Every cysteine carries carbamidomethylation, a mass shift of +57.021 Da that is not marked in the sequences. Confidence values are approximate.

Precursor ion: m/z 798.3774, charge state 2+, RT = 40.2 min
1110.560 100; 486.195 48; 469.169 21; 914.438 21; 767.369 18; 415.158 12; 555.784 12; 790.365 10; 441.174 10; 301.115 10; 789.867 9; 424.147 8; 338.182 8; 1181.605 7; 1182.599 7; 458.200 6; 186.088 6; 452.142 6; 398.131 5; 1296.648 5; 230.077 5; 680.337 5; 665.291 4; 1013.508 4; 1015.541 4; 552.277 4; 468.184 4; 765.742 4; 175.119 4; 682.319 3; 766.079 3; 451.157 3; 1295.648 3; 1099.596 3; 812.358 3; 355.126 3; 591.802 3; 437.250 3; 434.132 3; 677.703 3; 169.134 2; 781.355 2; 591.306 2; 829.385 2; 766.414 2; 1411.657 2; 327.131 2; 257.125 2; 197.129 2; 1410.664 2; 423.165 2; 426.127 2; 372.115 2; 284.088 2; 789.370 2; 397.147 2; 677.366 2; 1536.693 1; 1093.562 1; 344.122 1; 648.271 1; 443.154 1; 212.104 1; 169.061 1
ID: ANDNAPVFSQDVYR
How sure: 99%
Runners-up: -
Modified residues: none; Molecular formula: C69H102N20O24; Error: +1.7 ppm; Intensity explained: 84%; Backbone bonds with an ion: 12 of 13; Source protein: Protocadherin gamma-B4 (PCDHGB4, Q9UN71); Measured neutral mass: 1594.740 Da; Residues the ladder does not order: A1-N2
Annotation: 169.061 b2-NH3; 169.134 PV-CO internal; 175.119 y1; 186.088 b2; 197.129 PV internal; 230.077 ND internal; 284.088 b3-NH3; 301.115 b3; 338.182 y2; 344.122 NDN internal; 397.147 b4-H2O; 398.131 b4-NH3; 415.158 b4; 437.250 y3; 458.200 a5; 468.184 b5-H2O; 469.169 b5-NH3; 486.195 b5; 552.277 y4; 555.784 y9^2+; 591.306 y10^2+; 591.802 y10^2+ 13C; 665.291 b7-NH3; 680.337 y5; 682.319 b7; 767.369 y6; 789.370 p-H2O^2+; 789.867 p-NH3^2+; 790.365 p-NH3^2+ 13C; 812.358 b8-NH3; 829.385 b8; 914.438 y7; 1013.508 y8; 1110.560 y9; 1181.605 y10; 1182.599 y10 13C; 1295.648 y11; 1296.648 y11 13C; 1410.664 y12; 1411.657 y12 13C

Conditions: organism=Homo sapiens. Frag. method: HCD.